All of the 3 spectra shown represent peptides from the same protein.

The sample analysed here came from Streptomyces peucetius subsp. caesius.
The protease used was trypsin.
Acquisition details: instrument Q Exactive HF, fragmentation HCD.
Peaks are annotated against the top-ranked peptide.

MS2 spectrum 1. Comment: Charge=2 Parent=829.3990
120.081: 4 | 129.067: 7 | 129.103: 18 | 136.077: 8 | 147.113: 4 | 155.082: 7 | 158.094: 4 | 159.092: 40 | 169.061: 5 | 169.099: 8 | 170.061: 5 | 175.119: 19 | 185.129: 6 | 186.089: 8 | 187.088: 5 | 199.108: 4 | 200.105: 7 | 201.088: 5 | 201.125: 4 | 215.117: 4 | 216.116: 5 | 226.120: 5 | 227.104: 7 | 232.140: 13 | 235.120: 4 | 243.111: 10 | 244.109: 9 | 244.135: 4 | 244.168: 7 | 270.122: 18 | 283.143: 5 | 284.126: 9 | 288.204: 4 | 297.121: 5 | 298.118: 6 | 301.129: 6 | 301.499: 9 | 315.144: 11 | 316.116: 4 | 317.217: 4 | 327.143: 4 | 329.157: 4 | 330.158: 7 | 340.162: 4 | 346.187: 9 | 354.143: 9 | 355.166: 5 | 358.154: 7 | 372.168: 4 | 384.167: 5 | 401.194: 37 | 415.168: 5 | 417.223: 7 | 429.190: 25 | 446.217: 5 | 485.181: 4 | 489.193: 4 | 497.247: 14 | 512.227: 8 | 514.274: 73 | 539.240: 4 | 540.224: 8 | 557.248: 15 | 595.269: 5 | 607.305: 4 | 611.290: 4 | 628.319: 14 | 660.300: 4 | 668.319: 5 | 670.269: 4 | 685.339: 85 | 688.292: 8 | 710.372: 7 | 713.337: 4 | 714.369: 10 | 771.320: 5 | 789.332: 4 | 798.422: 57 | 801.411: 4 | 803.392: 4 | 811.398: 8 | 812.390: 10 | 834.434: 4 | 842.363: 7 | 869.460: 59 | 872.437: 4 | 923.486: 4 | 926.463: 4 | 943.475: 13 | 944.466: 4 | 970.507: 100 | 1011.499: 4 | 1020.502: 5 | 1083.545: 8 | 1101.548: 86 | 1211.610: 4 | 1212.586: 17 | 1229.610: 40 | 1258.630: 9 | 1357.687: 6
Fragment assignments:
129.07	b2
158.09	a3
159.09	immonium W
169.10	internal-PA
175.12	y1
185.13	internal-AL
186.09	b3
215.12	y2-NH3
232.14	y2
243.11	b4
244.11	internal-GW
283.14	internal-NPA
301.13	internal-GGW
315.14	internal-WQ
329.16	y3-NH3
340.16	internal-GNPA
346.19	y3
358.15	internal-GGGW
372.17	internal-GWQ
401.19	a5
417.22	y4
429.19	b5
497.25	y5-NH3
514.27	y5
539.24	b6-H2O
540.22	b6-NH3
557.25	b6
611.29	y6-NH3
628.32	y6
668.32	y7-NH3
685.34	y7
688.29	b7
771.32	b8-H2O
789.33	b8
798.42	y8
842.36	b9-H2O
869.46	y9
970.51	y10
1083.55	y11-H2O
1101.55	y11
1211.61	y12-H2O
1212.59	y12-NH3
1229.61	y12
Best candidate: AGGGWQMTALGNPANGR
Probability: 0.99
Alternatives: none

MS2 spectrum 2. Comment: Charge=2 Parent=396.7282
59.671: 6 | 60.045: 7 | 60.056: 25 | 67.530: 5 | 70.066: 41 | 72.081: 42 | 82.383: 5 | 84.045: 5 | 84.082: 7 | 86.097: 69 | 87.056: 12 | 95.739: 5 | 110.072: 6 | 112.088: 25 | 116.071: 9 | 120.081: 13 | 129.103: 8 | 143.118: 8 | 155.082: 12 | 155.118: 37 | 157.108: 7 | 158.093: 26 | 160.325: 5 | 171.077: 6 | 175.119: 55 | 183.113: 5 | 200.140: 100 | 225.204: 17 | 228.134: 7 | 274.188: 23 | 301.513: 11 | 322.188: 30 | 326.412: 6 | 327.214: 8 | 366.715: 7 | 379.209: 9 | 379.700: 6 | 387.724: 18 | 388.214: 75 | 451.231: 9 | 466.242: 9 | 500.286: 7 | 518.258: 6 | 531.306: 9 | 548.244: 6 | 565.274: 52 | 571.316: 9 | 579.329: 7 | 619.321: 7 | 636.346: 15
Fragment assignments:
60.05	immonium S
86.10	immonium L/I
112.09	immonium R-NH3
120.08	immonium F
157.11	y1-H2O
158.09	y1-NH3
175.12	y1
327.21	b3
387.72	parent-H2O++
388.21	parent-NH3++
466.24	y4
531.31	b5
579.33	y5
619.32	y6-NH3
636.35	y6
Best candidate: RGLFGSR
Probability: 0.99
Alternatives: none

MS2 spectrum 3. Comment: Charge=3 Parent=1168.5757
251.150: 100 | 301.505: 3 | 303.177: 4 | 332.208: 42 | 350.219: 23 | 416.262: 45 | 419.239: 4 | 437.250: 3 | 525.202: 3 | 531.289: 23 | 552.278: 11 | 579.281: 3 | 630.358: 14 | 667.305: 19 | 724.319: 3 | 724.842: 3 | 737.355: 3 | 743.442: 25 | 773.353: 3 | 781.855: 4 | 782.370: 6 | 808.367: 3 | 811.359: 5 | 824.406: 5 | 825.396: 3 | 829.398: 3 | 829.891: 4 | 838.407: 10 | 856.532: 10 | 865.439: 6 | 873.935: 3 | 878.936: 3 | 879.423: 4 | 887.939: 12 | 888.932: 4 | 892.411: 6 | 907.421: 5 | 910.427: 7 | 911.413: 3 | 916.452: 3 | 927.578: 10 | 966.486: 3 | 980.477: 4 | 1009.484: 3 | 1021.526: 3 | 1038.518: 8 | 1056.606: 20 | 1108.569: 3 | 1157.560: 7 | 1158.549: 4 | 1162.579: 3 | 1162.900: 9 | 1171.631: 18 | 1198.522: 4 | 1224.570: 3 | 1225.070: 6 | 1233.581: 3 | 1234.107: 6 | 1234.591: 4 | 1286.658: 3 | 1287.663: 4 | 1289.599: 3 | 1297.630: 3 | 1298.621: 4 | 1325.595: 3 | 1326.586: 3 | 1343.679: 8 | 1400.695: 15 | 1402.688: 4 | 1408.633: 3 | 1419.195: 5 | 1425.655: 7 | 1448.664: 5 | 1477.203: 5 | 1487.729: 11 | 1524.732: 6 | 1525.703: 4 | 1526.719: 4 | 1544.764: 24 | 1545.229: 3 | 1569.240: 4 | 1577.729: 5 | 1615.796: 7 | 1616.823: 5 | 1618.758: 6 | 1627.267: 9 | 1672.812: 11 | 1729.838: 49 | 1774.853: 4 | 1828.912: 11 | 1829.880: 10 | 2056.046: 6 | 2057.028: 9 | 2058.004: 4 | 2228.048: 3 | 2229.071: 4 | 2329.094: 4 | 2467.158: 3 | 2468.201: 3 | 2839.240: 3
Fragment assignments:
251.15	b2
303.18	y2
332.21	b3-H2O
350.22	b3
416.26	y3
419.24	b4-H2O
437.25	b4
531.29	y4
552.28	b5
579.28	b11-H2O++
630.36	y5
667.31	b6
724.32	b7
724.84	b14++
743.44	y6
773.35	b15-NH3++
781.86	b15++
811.36	b8
829.40	b16-H2O++
829.89	b16-NH3++
838.41	b16++
856.53	y7
878.94	b17-H2O++
879.42	b17-NH3++
887.94	b17++
892.41	b9-H2O
910.43	b9
916.45	b18++
980.48	b20++
1038.52	b10
1056.61	y9
1157.56	b11-H2O
1158.55	b11-NH3
1162.58	parent-H2O+++
1162.90	parent-NH3+++
1171.63	y10
1224.57	b26++
1225.07	y25-NH3++
1233.58	y25++
1286.66	y11
1287.66	y11 isotope
1297.63	y26++
1343.68	y12
1400.70	y13
1419.20	y29++
1448.66	b14
1487.73	y14
1525.70	y31-NH3++
1544.76	y15
1569.24	y32-NH3++
1577.73	y32++
1615.80	y16
1618.76	y33-NH3++
1627.27	y33++
1672.81	y17
1729.84	y18
1774.85	b17
1828.91	y19
2056.05	y21
2228.05	y23
2329.09	y24
Best candidate: HLVSDDGSVKHTGDNLVGGAGSGGDDEAILVDLQR
Probability: 0.99
Alternatives: none

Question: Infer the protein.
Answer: TerD family protein (OGH68_08500, A0ABY6I3G1).

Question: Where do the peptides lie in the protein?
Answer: RGLFGSR (36-42), HLVSDDGSVKHTGDNLVGGAGSGGDDEAILVDLQR (68-102), AGGGWQMTALGNPANGR (163-179).

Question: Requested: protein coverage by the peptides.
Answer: 31% coverage, from 59 of 192 residues.